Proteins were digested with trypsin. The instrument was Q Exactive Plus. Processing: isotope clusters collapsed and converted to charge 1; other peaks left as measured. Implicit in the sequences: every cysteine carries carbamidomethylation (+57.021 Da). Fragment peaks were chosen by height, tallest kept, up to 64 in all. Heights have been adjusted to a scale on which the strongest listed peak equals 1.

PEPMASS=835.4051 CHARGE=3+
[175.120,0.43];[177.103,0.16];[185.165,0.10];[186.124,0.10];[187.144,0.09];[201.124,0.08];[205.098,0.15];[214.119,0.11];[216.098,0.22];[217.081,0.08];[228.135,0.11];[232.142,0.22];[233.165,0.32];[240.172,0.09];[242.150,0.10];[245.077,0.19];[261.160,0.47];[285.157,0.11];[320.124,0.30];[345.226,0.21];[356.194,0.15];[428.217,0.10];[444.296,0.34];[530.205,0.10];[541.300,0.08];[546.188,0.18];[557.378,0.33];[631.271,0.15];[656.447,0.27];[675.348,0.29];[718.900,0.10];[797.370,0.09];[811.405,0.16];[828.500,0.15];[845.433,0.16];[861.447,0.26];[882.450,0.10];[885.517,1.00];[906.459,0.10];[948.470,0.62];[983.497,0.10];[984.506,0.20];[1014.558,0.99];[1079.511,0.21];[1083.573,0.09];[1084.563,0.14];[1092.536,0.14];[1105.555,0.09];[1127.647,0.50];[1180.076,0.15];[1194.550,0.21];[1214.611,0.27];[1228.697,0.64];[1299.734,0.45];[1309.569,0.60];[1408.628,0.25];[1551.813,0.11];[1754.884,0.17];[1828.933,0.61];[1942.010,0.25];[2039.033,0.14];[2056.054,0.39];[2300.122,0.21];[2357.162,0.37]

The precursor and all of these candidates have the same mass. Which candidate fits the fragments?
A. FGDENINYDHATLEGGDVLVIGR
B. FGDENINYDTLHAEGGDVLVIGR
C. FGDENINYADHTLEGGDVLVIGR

Option A: FGDENINYDHATLEGGDVLVIGR.

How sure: very strong, 99%
Peak assignments:
y1	175.120
a2	177.103
b2	205.098
int. DE-CO	217.081
int. NI	228.135
y2	232.142
int. DE	245.077
b3	320.124
y3	345.226
y4	444.296
int. NYDH	530.205
b5-NH3	546.188
y5	557.378
y6	656.447
y14 2+	718.900
y8	828.500
y9	885.517
y17-NH3 2+	906.459
y10	1014.558
y11	1127.647
y12	1228.697
y13	1299.734
y15	1551.813
y17	1828.933
y18	1942.010
y19-NH3	2039.033
y19	2056.054
y21	2300.122
y22	2357.162